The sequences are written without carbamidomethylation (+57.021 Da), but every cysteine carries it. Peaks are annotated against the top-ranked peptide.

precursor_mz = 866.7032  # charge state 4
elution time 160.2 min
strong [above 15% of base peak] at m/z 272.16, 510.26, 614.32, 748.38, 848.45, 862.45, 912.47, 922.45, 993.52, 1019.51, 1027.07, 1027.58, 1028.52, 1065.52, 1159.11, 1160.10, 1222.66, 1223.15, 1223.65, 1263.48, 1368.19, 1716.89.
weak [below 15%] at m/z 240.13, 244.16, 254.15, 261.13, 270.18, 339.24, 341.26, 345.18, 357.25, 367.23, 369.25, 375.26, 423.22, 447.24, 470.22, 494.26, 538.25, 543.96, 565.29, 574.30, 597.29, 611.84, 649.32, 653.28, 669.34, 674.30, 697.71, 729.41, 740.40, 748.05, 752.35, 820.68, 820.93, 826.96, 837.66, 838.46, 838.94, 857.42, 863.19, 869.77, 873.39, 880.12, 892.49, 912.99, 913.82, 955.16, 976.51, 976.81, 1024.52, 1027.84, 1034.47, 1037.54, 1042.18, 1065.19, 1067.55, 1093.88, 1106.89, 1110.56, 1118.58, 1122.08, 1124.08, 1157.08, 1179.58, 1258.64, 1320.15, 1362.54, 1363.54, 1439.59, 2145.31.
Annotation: 423.22 = y3 +FEK, 538.25 = y4 +D, 653.28 = y5 +D, 752.35 = y6 +V, 922.45 = y8 +GL, 1019.51 = y9 +P, 510.26 = y9(2+), 574.30 = y10(2+) +K, 1028.52 = y18(2+), 748.05 = y19(3+) +W, 880.12 = y23(3+), 1368.19 = y24(2+) +P, 912.47 = y24(3+), 955.16 = y25(3+) +K, 1093.88 = y29(3+), 272.16 = b3 +LAS, 729.41 = b7, 1222.66 = b12, 611.84 = b12(2+), 740.40 = b14(2+) +WA, 1159.11 = b21(2+), 1223.15 = b22(2+) +K, 254.15 = b3-H2O, 367.23 = b4-H2O, 244.16 = a3, 862.45 = precursor-NH3(4+), 270.18 = GLV internal, 345.18 = SEK internal, 494.26 = PPAID internal, 597.29 = PGLVDD internal, 748.38 = y19(3+) 13C, 1223.65 = b22(2+) 13C
Rank 1: LASLSEKPPAIDWAYYRANVAKPGLVDDFEK
Assignment confidence: secure, 99%
Modified residues: none
Elemental formula: C160H243N39O47
Calculated mass: 3462.7824 Da
Bonds covered: 15 of 30
Species: Mus musculus
Residues the ladder does not order: L1-A2, L4-E6, P9-D12, Y15-A21, G24-L25, F29-K31

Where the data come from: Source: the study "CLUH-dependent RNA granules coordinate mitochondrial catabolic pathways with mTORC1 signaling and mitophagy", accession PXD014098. The sample under study is from Mus musculus. Sample details: material: primary hepatocytes; genotype: liver-specific Cluh knockout. Protein cleavage by trypsin. Precursors were fragmented using HCD; instrument: Q Exactive.